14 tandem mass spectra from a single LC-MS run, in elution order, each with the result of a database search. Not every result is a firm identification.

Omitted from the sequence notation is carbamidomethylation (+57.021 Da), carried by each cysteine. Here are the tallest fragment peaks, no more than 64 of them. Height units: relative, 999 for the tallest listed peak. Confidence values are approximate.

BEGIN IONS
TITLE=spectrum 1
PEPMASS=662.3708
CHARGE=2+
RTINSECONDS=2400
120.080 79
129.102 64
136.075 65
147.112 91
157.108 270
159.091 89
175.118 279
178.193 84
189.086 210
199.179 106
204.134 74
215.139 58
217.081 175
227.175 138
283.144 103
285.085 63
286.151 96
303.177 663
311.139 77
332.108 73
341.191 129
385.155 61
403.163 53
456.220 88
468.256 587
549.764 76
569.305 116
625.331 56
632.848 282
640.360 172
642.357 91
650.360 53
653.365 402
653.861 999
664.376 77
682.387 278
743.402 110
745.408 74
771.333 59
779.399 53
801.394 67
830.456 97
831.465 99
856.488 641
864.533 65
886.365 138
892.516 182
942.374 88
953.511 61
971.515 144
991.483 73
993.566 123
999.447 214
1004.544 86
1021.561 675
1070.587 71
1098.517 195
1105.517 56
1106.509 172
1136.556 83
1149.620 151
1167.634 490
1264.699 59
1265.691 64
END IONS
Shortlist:
1) RPVDITPLEQR [0.99]
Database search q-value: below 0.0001; Order not fixed by the main ion series: P7-L8
Ions assigned:
157.108: y1-H2O+
175.118: y1+
215.139: internal IT
286.151: y2-NH3+
303.177: y2+
468.256: b4+
625.331: y5-NH3+
642.357: y5+
653.365: precursor-H2O++
653.861: precursor-NH3++
664.376: b6-H2O+
682.387: b6+
743.402: y6+
856.488: y7+
864.533: a8+
892.516: b8+
953.511: y8-H2O+
971.515: y8+
993.566: a9+
1004.544: b9-NH3+
1021.561: b9+
1070.587: y9+
1149.620: b10+
1167.634: y10+
Likely interfering peptide: SEDCFILDHGK [z=2] - y1+ 147.112, y2+ 204.134, b2+ 217.081, b3+ 332.108, y3+ 341.191, y4+ 456.220, y5+ 569.305

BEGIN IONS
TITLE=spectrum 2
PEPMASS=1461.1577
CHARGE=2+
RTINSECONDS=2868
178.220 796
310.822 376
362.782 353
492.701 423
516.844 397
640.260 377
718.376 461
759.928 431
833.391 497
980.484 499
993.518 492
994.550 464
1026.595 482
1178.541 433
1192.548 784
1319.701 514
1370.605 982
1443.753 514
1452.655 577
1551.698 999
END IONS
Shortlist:
1) MGQAGSTISNSHAQPFDFPDDNQNSKK [0.60]
Ions assigned:
718.376: y6+
833.391: b9+
1192.548: y10+
1370.605: b14+
1452.655: precursor-NH3++
1551.698: y13+

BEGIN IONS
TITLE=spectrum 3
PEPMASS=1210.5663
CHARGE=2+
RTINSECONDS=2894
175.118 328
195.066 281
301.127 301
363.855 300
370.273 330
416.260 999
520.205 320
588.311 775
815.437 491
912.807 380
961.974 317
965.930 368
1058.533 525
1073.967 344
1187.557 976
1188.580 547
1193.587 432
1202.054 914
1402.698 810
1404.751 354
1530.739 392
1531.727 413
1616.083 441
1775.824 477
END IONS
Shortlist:
1) LQEQFDEQSKENENIGDQLR [0.90]
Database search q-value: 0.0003; Order not fixed by the main ion series: L1-E7, S9-K10, N12-E13, N14-I15, G16-D17, Q18-L19
Ions assigned:
175.118: y1+
416.260: y3+
520.205: internal EQFD
588.311: y5+
815.437: y7+
1058.533: y9+
1187.557: y10+
1202.054: precursor-NH3++
1402.698: y12+
1530.739: y13+

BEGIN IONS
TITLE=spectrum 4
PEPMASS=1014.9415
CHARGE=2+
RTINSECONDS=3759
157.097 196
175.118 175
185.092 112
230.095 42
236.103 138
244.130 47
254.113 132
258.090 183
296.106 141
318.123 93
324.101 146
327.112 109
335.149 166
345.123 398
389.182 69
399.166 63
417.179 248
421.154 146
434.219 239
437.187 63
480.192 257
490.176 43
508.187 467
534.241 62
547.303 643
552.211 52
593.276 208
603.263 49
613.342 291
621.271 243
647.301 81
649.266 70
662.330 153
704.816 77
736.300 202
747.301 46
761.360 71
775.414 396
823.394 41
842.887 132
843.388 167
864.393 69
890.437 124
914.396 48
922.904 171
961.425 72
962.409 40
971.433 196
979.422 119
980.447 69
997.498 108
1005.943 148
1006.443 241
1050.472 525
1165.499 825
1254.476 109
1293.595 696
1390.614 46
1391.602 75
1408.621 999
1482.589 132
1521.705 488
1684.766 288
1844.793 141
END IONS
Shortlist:
1) SPCYIDKDCDLDIVCR [0.99]
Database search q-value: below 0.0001; Order not fixed by the main ion series: none
Ions assigned:
157.097: a2+
175.118: y1+
185.092: b2+
230.095: internal PC-CO
244.130: internal DK
258.090: internal PC
296.106: internal CY-CO
318.123: y2-NH3+
324.101: internal CY
327.112: b3-H2O+
335.149: y2+
345.123: b3+
421.154: internal PCY
434.219: y3+
437.187: internal CYI
480.192: a4+
490.176: b4-H2O+
508.187: b4+
534.241: internal PCYI
547.303: y4+
552.211: internal CYID
593.276: a5+
603.263: b5-H2O+
621.271: b5+
647.301: y10++
649.266: internal PCYID
662.330: y5+
704.816: y11++
736.300: b6+
761.360: y12++
775.414: y6+
842.887: y13++
843.388: y13++ isotope
864.393: b7+
890.437: y7+
914.396: y14-NH3++
922.904: y14++
971.433: y15++
979.422: b8+
1005.943: precursor-H2O++
1006.443: precursor-H2O++ isotope
1050.472: y8+
1165.499: y9+
1254.476: b10+
1293.595: y10+
1390.614: y11-H2O+
1391.602: y11-NH3+
1408.621: y11+
1482.589: b12+
1521.705: y12+
1684.766: y13+
1844.793: y14+

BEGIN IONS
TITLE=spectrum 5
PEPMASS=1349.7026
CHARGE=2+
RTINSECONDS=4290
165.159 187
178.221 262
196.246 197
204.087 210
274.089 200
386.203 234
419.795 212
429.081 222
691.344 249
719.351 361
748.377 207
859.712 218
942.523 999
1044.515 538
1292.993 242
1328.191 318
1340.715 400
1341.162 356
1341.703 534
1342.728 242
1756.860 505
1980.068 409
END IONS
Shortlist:
1) TPPTANHPVEPVTSVTQPSELLQQK [0.60]
Ions assigned:
386.203: y3-NH3+
719.351: b7+
942.523: y8+
1044.515: b10+
1340.715: precursor-H2O++
1341.703: b13+
1756.860: b17+
1980.068: y18+

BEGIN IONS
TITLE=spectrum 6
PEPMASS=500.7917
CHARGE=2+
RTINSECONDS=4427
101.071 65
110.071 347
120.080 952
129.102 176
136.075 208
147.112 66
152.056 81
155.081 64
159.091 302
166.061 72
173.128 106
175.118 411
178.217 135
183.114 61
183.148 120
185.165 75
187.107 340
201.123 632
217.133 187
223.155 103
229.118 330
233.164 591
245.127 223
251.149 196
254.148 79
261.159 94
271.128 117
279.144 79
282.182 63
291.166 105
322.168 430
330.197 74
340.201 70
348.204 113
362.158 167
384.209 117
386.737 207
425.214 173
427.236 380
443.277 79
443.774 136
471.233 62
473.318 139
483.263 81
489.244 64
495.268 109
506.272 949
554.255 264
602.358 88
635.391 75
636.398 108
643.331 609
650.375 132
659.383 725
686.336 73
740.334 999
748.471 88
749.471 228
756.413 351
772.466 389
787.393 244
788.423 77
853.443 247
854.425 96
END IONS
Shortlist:
1) DILGSQLVR [0.99]
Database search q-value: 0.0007; Order not fixed by the main ion series: S5-V8
Ions assigned:
101.071: immonium Q
175.118: y1+
201.123: a2+
229.118: b2+
330.197: y6++
386.737: y7++
443.277: y8++
602.358: y5+
659.383: y6+
772.466: y7+

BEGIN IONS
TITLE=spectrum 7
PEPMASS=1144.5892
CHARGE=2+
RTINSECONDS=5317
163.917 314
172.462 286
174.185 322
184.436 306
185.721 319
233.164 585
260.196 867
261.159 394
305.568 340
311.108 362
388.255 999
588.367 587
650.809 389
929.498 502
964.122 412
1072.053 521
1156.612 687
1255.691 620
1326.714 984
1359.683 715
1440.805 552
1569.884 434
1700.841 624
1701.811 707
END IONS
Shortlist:
1) FLNDTEELAVARPEDTVGALK [0.90]
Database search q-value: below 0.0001; Order not fixed by the main ion series: F1-L2, N3-L8, A11-R12, P13-D15, T16-V17, G18-A19, L20-K21
Ions assigned:
233.164: a2+
260.196: y2+
261.159: b2+
388.255: y4+
588.367: y6+
929.498: y9+
1156.612: y11+
1255.691: y12+
1326.714: y13+
1359.683: b12+
1700.841: b15+

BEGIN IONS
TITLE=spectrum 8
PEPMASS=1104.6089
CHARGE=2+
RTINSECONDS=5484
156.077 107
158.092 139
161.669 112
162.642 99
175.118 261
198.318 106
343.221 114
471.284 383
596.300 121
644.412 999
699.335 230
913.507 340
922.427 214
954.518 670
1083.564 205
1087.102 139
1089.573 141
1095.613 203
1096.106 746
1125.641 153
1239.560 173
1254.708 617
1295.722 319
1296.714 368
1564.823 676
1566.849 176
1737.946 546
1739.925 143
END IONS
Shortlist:
1) KWRPIASDEIVPGDIVSIGR [0.90]
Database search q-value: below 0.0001; Order not fixed by the main ion series: K1-R3, P4-D8, I10-V11, P12-D14, I15-G19
Ions assigned:
158.092: y1-NH3+
175.118: y1+
471.284: b3+
644.412: y6+
913.507: y9+
954.518: b8+
1083.564: b9+
1095.613: precursor-H2O++
1096.106: precursor-NH3++
1254.708: y12+
1295.722: b11+
1564.823: b14+
1737.946: y17+

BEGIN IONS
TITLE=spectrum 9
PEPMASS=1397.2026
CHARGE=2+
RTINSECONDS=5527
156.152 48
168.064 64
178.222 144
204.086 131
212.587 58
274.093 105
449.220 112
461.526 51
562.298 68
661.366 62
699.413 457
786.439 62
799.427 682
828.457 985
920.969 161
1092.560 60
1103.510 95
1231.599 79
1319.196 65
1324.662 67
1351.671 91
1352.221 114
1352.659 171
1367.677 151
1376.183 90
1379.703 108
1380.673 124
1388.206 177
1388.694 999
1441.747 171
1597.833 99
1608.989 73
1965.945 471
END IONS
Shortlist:
1) YVWLVYEQDRPLKCDEPILSNR [0.90]
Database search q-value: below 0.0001; Order not fixed by the main ion series: Y1-W3, Y6-E7, Q8-D9, P11-L12, C14-D15, P17-R22
Ions assigned:
449.220: b3+
562.298: b4+
661.366: b5+
699.413: y6+
799.427: y13++
828.457: y7+
920.969: y15++
1103.510: y9+
1231.599: y10+
1324.662: a10+
1352.659: b10+
1388.206: precursor-H2O++
1388.694: precursor-NH3++
1441.747: y12+
1597.833: y13+
1965.945: b15+

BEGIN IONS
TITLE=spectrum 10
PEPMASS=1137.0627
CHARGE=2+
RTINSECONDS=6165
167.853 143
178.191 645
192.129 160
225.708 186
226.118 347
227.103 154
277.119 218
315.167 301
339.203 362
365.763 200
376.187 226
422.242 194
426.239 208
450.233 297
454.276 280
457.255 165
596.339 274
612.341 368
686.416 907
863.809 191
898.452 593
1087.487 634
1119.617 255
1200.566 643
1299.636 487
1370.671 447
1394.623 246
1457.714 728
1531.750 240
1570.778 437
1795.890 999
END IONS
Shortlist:
1) TGVGYPQLSAVIECADSAHGLK [0.90]
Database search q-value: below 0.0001; Order not fixed by the main ion series: T1-G4, P6-Q7, E13-D16, S17-A18, H19-K22
Ions assigned:
226.118: internal PQ
315.167: b4+
339.203: internal PQL
454.276: y4+
596.339: internal PQLSAV
612.341: y6+
898.452: y17++
1087.487: y10+
1200.566: y11+
1299.636: y12+
1370.671: y13+
1457.714: y14+
1570.778: y15+
1795.890: y17+

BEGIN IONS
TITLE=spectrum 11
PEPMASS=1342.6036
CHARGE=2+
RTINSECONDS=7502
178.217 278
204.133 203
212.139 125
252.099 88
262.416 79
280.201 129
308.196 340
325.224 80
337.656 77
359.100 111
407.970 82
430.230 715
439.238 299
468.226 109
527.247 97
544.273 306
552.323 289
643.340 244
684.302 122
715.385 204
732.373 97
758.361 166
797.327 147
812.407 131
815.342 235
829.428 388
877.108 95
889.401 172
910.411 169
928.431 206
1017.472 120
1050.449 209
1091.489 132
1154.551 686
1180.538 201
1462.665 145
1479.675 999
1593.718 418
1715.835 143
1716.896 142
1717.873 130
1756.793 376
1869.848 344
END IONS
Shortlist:
1) DTCPPLMLYNPTTYQMDVNPEGK [0.99]
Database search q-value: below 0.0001; Order not fixed by the main ion series: D1-C3, P4-L6, P11-T13, P20-E21, G22-K23
Ions assigned:
204.133: y2+
308.196: internal PPL
359.100: b3-H2O+
430.230: y4+
439.238: internal PPLM
468.226: internal CPPL
527.247: y5-NH3+
544.273: y5+
552.323: internal PPLML
643.340: y6+
684.302: b6+
715.385: internal PPLMLY
732.373: internal PLMLYN
758.361: y7+
797.327: b7-H2O+
815.342: b7+
889.401: y8+
910.411: b8-H2O+
928.431: b8+
1017.472: y9+
1091.489: b9+
1154.551: y20++
1180.538: y10+
1462.665: y13-NH3+
1479.675: y13+
1593.718: y14+
1756.793: y15+
1869.848: y16+

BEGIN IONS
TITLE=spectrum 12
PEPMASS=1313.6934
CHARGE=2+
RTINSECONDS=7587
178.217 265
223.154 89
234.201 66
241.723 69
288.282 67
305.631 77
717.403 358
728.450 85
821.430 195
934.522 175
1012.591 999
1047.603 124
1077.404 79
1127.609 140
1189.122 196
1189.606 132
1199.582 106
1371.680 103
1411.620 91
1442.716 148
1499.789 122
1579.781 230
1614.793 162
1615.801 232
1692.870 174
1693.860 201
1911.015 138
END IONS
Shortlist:
1) HISCPLLILHAEDDPVVPFQLGR [0.90]
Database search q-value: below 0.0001; Order not fixed by the main ion series: H1-L7, E12-D13, P15-V17, P18-R23
Ions assigned:
223.154: a2+
717.403: y6+
821.430: b7+
934.522: b8+
1012.591: y9+
1047.603: b9+
1127.609: y10+
1189.122: b21-H2O++
1189.606: b21-NH3++
1371.680: y12+
1442.716: y13+
1499.789: b13+
1579.781: y14+
1614.793: b14+
1615.801: b14+ isotope
1692.870: y15+
1693.860: b15-H2O+

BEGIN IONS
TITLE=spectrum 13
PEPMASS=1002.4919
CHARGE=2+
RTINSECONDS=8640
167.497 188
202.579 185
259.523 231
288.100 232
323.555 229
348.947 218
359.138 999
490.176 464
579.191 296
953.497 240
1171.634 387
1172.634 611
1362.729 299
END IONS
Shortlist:
1) (ac)-MNAMLETPELPAVFDGVK [0.60]
Ions assigned:
288.100: b2+
359.138: b3+
490.176: b4+
1171.634: y11+

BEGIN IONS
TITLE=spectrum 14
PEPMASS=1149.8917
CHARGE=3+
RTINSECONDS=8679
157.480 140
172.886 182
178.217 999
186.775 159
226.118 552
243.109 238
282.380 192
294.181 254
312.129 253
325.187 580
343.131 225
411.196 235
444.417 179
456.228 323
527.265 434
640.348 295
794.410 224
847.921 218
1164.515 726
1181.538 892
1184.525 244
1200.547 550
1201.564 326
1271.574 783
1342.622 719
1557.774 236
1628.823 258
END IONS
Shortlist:
1) NQSVFNFCAIPQVMAIATLAACYNNQQVFK [0.60]
Ions assigned:
226.118: internal PQ
243.109: b2+
294.181: y2+
312.129: b3-H2O+
325.187: y5++
411.196: b4-H2O+
456.228: internal PQVM
527.265: internal PQVMA
640.348: internal PQVMAI
1164.515: b10-NH3+
1181.538: b10+
1200.547: y9+
1271.574: y10+
1342.622: y11+

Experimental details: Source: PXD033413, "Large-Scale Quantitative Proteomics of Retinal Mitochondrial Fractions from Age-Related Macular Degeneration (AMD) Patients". Source organism: Homo sapiens. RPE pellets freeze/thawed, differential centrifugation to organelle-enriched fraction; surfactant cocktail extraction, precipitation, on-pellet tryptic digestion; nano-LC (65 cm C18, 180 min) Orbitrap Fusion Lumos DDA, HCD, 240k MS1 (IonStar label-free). The sample: material: retinal pigment epithelium, organelle-enriched fraction; clinical group: early AMD (Minnesota Grading System stage 2). Proteolytic enzyme: trypsin. Spectra from Orbitrap Fusion Lumos.